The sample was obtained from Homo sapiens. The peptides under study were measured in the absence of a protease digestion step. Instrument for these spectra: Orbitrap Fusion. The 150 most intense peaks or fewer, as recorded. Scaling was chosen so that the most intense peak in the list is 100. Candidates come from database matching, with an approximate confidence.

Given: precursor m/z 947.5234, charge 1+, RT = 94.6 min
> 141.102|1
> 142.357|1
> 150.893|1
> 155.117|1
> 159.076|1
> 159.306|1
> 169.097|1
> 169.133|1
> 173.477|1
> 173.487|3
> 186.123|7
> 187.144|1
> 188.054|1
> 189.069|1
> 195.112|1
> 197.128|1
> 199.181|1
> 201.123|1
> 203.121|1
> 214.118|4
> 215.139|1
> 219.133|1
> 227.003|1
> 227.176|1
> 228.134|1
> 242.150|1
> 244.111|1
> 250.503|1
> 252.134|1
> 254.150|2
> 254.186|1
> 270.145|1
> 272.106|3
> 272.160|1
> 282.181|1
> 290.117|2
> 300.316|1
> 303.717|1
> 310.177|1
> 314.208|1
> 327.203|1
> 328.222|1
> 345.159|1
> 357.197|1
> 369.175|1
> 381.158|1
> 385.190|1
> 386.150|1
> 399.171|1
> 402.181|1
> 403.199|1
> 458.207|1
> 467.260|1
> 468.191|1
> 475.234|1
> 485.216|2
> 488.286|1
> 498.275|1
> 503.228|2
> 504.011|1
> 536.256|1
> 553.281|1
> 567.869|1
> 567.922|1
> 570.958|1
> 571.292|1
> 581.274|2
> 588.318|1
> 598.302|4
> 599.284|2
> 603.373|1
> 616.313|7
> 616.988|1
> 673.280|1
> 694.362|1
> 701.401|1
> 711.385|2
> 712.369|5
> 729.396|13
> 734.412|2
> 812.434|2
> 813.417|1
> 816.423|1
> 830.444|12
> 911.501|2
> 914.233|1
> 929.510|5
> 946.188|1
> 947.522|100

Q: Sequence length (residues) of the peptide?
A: Residue count: 9.

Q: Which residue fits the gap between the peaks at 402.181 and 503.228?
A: The step is 101.047; threonine (T) has residue mass 101.048 and matches it.

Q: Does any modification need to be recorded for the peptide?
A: No, nothing to report.

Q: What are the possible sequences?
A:
1. NVMGTLLTV [confident]

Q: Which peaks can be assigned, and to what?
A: [(159.076, "int(GT)"), (186.123, "a2"), (187.144, "int(TL-CO)"), (189.069, "int(MG)"), (197.128, "int(TL-H2O)"), (199.181, "int(LL-CO)"), (201.123, "y2-H2O"), (214.118, "b2"), (215.139, "int(TL)"), (219.133, "y2"), (227.176, "int(LL)"), (254.150, "int(GTL-H2O)"), (272.106, "int(MGT-H2O)"), (272.160, "int(GTL)"), (290.117, "int(MGT)"), (314.208, "y3-H2O"), (328.222, "int(TLL)"), (345.159, "b3"), (402.181, "b4"), (403.199, "int(MGTL)"), (475.234, "a5"), (485.216, "b5-H2O"), (503.228, "b5"), (588.318, "a6"), (598.302, "b6-H2O"), (599.284, "b6-NH3"), (603.373, "y6"), (616.313, "b6"), (701.401, "a7"), (711.385, "b7-H2O"), (712.369, "b7-NH3"), (729.396, "b7"), (734.412, "y7"), (812.434, "b8-H2O"), (813.417, "b8-NH3"), (830.444, "b8"), (929.510, "parent-H2O"), (947.522, "parent")]

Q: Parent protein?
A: Integrator complex subunit 2 (INTS2, Q9H0H0), residues 1082 to 1090.

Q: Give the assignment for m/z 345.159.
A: That peak, m/z 345.159, is b3: the first 3 residues (NVM), charge 1+.

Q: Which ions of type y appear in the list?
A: y2, y6 and y7.